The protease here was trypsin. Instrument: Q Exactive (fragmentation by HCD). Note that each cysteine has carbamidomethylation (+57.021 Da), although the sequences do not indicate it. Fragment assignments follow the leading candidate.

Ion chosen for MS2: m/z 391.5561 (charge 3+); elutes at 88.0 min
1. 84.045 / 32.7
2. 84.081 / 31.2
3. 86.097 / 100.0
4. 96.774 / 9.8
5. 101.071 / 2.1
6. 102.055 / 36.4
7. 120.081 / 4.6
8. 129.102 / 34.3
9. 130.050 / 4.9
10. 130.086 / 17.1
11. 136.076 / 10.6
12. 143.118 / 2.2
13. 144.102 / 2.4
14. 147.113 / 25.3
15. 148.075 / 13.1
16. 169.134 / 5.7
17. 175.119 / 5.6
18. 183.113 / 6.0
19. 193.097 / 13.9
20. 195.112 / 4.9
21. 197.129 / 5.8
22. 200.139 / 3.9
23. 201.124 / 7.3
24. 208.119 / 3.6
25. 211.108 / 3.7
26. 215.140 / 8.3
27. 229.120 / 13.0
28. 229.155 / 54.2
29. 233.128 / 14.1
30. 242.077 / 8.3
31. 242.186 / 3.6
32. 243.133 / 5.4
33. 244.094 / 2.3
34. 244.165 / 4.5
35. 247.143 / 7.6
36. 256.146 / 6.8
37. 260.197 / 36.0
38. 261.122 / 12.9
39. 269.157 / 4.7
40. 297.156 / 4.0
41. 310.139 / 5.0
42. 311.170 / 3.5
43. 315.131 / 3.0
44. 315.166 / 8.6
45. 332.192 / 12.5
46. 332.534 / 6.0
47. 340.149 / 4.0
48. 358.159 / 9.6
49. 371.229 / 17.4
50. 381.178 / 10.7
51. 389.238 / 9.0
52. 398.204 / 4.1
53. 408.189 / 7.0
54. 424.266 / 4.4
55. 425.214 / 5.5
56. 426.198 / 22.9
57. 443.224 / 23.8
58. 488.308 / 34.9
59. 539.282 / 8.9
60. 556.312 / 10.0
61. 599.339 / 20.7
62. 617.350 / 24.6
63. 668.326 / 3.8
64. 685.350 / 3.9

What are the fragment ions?
147.113 → y1
260.197 → y2
389.238 → y3
488.308 → y4
617.350 → y5
200.139 → b2
315.166 → b3
443.224 → b4
556.312 → b5
685.350 → b6
129.102 → y1-H2O
130.086 → y1-NH3
242.186 → y2-H2O
371.229 → y3-H2O
599.339 → y5-H2O
183.113 → b2-NH3
297.156 → b3-H2O
425.214 → b4-H2O
426.198 → b4-NH3
539.282 → b5-NH3
668.326 → b6-NH3
201.124 → internal EV-CO
211.108 → internal EV-H2O
215.140 → internal LE-CO
229.120 → internal EV
243.133 → internal LE
244.094 → internal DQ
315.131 → internal ADQ
340.149 → internal EVE-H2O
358.159 → internal EVE
84.045 → E-H2O immonium
84.081 → K-NH3 immonium
86.097 → L/I immonium
101.071 → Q immonium
102.055 → E immonium

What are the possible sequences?
KADQLEVELK, probability 99%

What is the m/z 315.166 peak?
mz=315.166; ion=b3; description=the first 3 residues (KAD), charge 1+

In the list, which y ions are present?
y1, y2, y3, y4 and y5.

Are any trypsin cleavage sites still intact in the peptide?
missed=1; after K1.